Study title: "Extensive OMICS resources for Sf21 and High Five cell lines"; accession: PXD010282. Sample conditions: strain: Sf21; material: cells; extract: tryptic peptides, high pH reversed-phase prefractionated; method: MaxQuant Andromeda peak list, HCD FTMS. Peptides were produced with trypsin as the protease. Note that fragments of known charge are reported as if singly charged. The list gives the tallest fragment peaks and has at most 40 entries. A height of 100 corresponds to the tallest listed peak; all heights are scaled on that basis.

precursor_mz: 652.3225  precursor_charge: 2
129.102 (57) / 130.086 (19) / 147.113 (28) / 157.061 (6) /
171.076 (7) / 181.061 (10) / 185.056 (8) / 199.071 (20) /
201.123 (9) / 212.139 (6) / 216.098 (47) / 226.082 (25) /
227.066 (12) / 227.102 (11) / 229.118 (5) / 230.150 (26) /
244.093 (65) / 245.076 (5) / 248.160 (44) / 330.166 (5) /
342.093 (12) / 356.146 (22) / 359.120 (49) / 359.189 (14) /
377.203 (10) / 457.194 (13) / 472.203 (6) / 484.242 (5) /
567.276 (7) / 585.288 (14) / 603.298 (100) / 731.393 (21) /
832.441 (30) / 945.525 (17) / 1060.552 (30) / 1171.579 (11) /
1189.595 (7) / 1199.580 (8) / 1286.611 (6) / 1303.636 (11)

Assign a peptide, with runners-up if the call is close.
NEDLTKPEETK, 0.99

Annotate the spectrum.
- 603.298: y5
- 244.093: b2
- 129.102: y1-18
- 359.120: b3
- 216.098: a2
- 248.160: y2
- 1060.552: y9
- 832.441: y7
- 147.113: y1
- 230.150: y2-18
- 226.082: b2-18
- 356.146: int PEE
- 731.393: y6
- 130.086: y1-17
- 945.525: y8
- 585.288: y5-18
- 359.189: y3-18
- 457.194: int PEET
- 227.066: b2-17
- 342.093: b3-17
- 1303.636: prec
- 1171.579: y10-18
- 227.102: int PE
- 377.203: y3
- 201.123: int DL-28
- 1189.595: y10
- 472.203: b4
- 330.166: int DLT
- 484.242: int KPEE
- 245.076: int ED
- 229.118: int DL

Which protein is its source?
3-dehydrosphinganine reductase (LOC118281750, A0A9R0ESE2, Spodoptera frugiperda), residues 229 to 239; the same sequence is also encoded elsewhere (other genes: 2).

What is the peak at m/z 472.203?
m/z: 472.203 | Ion: b4 | Description: the first 4 residues (NEDL), charge 1+